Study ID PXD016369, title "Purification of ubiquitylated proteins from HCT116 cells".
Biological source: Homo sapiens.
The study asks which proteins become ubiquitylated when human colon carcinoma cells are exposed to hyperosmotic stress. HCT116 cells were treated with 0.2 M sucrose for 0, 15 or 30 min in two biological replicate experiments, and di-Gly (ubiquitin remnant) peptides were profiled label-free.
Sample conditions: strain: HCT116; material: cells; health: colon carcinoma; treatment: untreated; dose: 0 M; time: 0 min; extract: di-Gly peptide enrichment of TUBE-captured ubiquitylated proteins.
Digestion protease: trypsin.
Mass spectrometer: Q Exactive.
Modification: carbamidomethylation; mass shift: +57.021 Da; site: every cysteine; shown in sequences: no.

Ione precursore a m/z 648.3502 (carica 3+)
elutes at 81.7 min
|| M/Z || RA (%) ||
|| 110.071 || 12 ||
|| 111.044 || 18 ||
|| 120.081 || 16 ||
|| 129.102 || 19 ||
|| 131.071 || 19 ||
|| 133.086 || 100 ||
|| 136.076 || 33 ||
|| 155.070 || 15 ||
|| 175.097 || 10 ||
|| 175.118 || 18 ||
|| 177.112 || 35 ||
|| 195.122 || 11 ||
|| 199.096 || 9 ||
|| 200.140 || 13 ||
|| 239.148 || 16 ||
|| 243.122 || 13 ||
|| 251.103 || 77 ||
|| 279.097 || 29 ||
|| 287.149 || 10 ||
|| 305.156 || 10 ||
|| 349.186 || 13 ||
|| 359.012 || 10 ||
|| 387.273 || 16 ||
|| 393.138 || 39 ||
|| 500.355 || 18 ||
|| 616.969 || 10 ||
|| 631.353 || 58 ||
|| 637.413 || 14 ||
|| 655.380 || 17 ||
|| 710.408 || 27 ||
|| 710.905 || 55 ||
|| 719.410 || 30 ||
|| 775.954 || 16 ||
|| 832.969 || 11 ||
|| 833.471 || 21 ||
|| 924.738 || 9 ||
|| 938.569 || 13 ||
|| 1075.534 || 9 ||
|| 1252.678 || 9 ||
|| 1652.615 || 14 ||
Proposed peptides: {"DYNIQK(+114.04)ESTLHLVLR": "99%"}
Modified residues: a diglycine remnant of ubiquitin on K6; Molecular formula: C85H139N25O27; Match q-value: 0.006; Termini: one end was not made by the enzyme; Order not shown by the fragments: D1-Y2, K6-E7, S8-L10, V13-L14
Annotated peaks:
mz,ion
251.103,a2
710.905,y11-NH3^2
393.138,b3
136.076,imm Y
719.410,y11^2
279.097,b2
710.408,y11-H2O^2
833.471,y13^2 13C
500.355,y4
175.118,y1
655.380,y10^2
387.273,y3
775.954,y12^2
637.413,y5
938.569,y8
110.071,imm H
832.969,y13^2